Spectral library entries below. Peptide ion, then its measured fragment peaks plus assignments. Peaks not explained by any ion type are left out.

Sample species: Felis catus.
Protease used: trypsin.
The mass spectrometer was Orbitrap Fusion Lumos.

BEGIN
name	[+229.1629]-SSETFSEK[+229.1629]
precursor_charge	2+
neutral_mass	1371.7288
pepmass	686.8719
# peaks
230.169(1.00) (whole tag)
289.206(0.16) (a1)
317.201(0.16) (b1)
376.237(0.07) (a2)
376.274(0.53) (y1)
404.233(0.17) (b2)
505.279(0.17) (a3)
505.318(0.11) (y2)
533.274(0.36) (b3)
592.348(0.27) (y3)
606.331(0.08) (a4)
634.321(0.35) (b4)
677.862(0.41) (parent-H2O^2)
739.414(0.27) (y4)
753.396(0.19) (a5)
781.390(0.22) (b5)
840.460(0.32) (y5)
868.422(0.20) (b6)
997.462(0.35) (b7)
1056.534(0.33) (y7)
END
P(correct): 0.99

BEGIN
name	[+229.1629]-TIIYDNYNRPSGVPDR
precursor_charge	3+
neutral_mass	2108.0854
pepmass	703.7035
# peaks
112.087(0.07) (imm R-NH3)
136.075(0.25) (imm Y)
158.092(0.09) (y1-NH3)
175.118(1.00) (y1)
230.169(0.50) (whole tag)
273.118(0.07) (y2-NH3)
303.223(0.05) (a1)
331.217(0.27) (b1)
364.187(0.07) (y7^2)
370.171(0.28) (y3-NH3)
387.197(0.17) (y3)
444.300(0.30) (b2)
543.286(0.06) (y5)
557.384(0.47) (b3)
630.317(0.09) (y6)
637.813(0.09) (y11^2)
691.864(0.19) (b9^2)
695.324(0.07) (y12^2)
697.696(0.16) (parent-H2O^3)
709.361(0.05) (y7-H2O)
720.447(0.28) (b4)
727.370(0.73) (y7)
776.858(0.18) (y13^2)
803.911(0.05) (b12-NH3^2)
812.415(0.26) (b12^2)
833.398(0.22) (y14^2)
835.469(0.09) (b5)
861.950(0.32) (b13^2)
889.939(0.22) (y15^2)
967.986(0.83) (b15^2)
1372.620(0.06) (y12-NH3)
1535.677(0.08) (y13-NH3)
END
P(correct): 0.95

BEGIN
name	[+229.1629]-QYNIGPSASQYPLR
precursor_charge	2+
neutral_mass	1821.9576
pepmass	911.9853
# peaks
136.075(0.12) (imm Y)
175.118(0.27) (y1)
230.170(0.75) (whole tag)
330.233(0.40) (a1)
358.228(0.67) (b1)
368.228(0.25) (y3-NH3)
385.254(0.16) (y3)
493.296(0.21) (a2)
521.292(0.55) (b2)
531.291(0.16) (y4-NH3)
607.338(0.13) (a3)
635.333(1.00) (b3)
720.423(0.17) (a4)
748.417(0.54) (b4)
805.439(0.41) (b5)
902.974(0.16) (parent-H2O^2)
903.471(0.56) (parent-NH3^2)
1018.529(0.44) (y9)
1075.550(0.94) (y10)
1188.639(0.22) (y11)
1275.652(0.19) (b10)
1302.676(0.44) (y12)
1438.710(0.24) (b11)
1465.737(0.56) (y13)
END
P(correct): 0.99